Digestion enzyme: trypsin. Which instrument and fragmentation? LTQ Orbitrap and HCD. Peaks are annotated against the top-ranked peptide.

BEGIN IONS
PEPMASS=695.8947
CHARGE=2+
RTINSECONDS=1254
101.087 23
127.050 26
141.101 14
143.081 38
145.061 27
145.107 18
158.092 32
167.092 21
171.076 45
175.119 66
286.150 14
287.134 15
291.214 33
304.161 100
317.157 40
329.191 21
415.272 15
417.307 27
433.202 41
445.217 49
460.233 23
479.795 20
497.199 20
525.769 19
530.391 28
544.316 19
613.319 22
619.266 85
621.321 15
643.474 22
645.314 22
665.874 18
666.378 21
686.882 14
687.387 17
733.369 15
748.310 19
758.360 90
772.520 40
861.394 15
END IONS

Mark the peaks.
175.119 -> y1 +R, 304.161 -> y2 +E, 433.202 -> y3 +E, 619.266 -> y5 +GE, 748.310 -> y6 +E, 861.394 -> y7 +L, 417.307 -> b1 +(itraq4)-K(itraq4), 530.391 -> b2 +L, 643.474 -> b3 +L, 772.520 -> b4 +E, 415.272 -> b5++ +G, 479.795 -> b6++ +E, 544.316 -> b7++ +E, 158.092 -> y1-NH3, 286.150 -> y2-H2O, 287.134 -> y2-NH3, 686.882 -> p-H2O++, 145.107 -> cleaved tag, 687.387 -> p-H2O++ isotope

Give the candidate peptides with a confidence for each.
(itraq4)-K(itraq4)LLEGEEER
P(correct): 0.99
Lower-ranked matches: none close

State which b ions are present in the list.
b1, b2, b3, b4, b5, b6 and b7.

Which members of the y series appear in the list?
y1, y2, y3, y5, y6 and y7.

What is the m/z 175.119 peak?
m/z 175.119 is identified as y1, representing the last residue (R), charge 1+.